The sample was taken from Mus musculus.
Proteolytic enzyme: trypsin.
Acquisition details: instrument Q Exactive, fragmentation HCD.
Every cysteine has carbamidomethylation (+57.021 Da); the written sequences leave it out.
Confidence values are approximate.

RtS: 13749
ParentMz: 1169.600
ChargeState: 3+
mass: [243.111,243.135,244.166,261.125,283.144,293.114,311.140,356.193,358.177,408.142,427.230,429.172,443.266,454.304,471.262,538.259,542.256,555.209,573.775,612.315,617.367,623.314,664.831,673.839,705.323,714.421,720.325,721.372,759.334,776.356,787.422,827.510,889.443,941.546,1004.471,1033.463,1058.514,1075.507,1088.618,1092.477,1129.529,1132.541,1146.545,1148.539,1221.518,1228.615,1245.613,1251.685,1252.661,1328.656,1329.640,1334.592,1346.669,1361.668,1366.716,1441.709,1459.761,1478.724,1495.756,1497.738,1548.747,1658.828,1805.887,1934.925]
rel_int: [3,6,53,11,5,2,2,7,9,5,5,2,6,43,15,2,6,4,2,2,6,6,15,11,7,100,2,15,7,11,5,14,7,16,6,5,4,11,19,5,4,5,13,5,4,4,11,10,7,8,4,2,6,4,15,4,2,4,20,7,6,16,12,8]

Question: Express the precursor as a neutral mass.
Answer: Taking the proton mass 1.00728 off the m/z and then multiplying by 3 gives 3505.778 Da.

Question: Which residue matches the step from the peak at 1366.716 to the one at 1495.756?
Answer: The separation is 129.040, consistent with glutamate (E) at residue mass 129.043.

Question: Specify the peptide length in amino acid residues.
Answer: 30 residues.

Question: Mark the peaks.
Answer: 244.17 y2 +PK, 454.30 y4 +PL, 617.37 y5 +Y, 714.42 y6 +P, 827.51 y7 +I, 941.55 y8 +N, 1088.62 y9 +F, 1251.69 y10 +Y, 1366.72 y11 +D, 1495.76 y12 +E, 1658.83 y13 +Y, 1805.89 y14 +F, 1934.93 y15 +E, 356.19 b3 +INQ, 427.23 b4 +A, 542.26 b5 +D, 705.32 b6 +Y, 776.36 b7 +A, 889.44 b8 +L, 1004.47 b9 +D, 1075.51 b10 +A, 1146.55 b11 +A, 1245.61 b12 +V, 1346.67 b13 +T, 1459.76 b14 +L, 1478.72 y12-NH3, 759.33 b7-NH3, 1129.53 b11-NH3, 1328.66 b13-H2O, 1329.64 b13-NH3, 243.11 int(NQ), 243.14 int(LE), 261.13 int(PY), 283.14 int(FY-CO), 293.11 int(YE), 311.14 int(FY), 358.18 int(PYP), 408.14 int(YED), 429.17 int(NQAD), 471.26 int(IPYP), 555.21 int(FYED)

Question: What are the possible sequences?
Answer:
- INQADYALDAAVTLLEFYEDYFNIPYPLPK - high

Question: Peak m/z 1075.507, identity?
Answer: m/z: 1075.507 | Ion: b10 | Description: the first 10 residues (INQADYALDA), charge 1+

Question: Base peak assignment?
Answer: m/z 714.421 is assigned as y6, that is, the last 6 residues (PYPLPK), charge 1+.